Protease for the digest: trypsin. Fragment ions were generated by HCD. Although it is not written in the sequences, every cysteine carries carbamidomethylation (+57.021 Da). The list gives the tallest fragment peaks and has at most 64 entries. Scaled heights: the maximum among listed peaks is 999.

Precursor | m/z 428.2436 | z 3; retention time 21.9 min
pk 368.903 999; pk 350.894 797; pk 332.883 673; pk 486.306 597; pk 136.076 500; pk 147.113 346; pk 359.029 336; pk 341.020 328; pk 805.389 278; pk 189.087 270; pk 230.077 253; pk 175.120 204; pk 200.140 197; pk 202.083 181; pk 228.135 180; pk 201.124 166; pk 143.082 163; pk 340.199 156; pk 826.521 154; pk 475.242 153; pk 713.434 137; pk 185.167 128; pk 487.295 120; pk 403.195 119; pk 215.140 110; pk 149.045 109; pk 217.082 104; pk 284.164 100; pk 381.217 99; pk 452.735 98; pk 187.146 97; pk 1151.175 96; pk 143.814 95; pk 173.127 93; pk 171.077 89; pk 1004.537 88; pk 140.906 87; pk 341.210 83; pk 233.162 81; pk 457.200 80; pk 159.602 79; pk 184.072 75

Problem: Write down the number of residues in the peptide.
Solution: It contains 11 residues.

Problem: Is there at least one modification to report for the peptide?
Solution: None.

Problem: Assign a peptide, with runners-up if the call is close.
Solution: NDNIINIPNKK
Match probability: 99%
Could also be: none

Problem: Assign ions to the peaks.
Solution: {"147.113": "y1", "486.306": "y4", "713.434": "y6", "826.521": "y7", "230.077": "b2", "457.200": "b4", "202.083": "a2"}